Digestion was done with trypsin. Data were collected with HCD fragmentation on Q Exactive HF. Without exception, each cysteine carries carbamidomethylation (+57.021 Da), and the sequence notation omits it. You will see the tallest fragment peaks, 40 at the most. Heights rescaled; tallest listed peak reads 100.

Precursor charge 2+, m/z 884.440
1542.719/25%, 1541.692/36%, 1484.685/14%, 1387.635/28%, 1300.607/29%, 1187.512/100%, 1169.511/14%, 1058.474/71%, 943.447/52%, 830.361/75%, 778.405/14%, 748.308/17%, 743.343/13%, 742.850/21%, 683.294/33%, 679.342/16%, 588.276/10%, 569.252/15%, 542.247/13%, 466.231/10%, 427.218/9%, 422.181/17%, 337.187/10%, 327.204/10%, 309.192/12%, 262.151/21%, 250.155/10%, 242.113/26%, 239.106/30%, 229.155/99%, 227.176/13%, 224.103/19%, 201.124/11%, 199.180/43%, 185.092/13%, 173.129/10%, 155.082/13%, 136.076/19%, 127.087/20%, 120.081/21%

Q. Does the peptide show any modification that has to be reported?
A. The answer is no.

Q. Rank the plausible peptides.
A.
* LLGPSLEDLFNFCSR 99%

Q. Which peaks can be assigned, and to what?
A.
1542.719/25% none, 1541.692/36% y13, 1484.685/14% y12, 1387.635/28% y11, 1300.607/29% y10, 1187.512/100% y9, 1169.511/14% y9-18, 1058.474/71% y8, 943.447/52% y7, 830.361/75% y6, 778.405/14% none, 748.308/17% none, 743.343/13% none, 742.850/21% y12^2, 683.294/33% y5, 679.342/16% none, 588.276/10% none, 569.252/15% y4, 542.247/13% internal PSLED, 466.231/10% none, 427.218/9% internal PSLE, 422.181/17% y3, 337.187/10% none, 327.204/10% none, 309.192/12% none, 262.151/21% y2, 250.155/10% none, 242.113/26% internal GPS, 239.106/30% none, 229.155/99% none, 227.176/13% b2, 224.103/19% internal GPS-18, 201.124/11% internal SL, 199.180/43% a2, 185.092/13% internal PS, 173.129/10% internal SL-28, 155.082/13% internal GP, 136.076/19% none, 127.087/20% internal GP-28, 120.081/21% immonium F

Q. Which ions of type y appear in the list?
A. y2, y3, y4, y5, y6, y7, y8, y9, y10, y11, y12 and y13.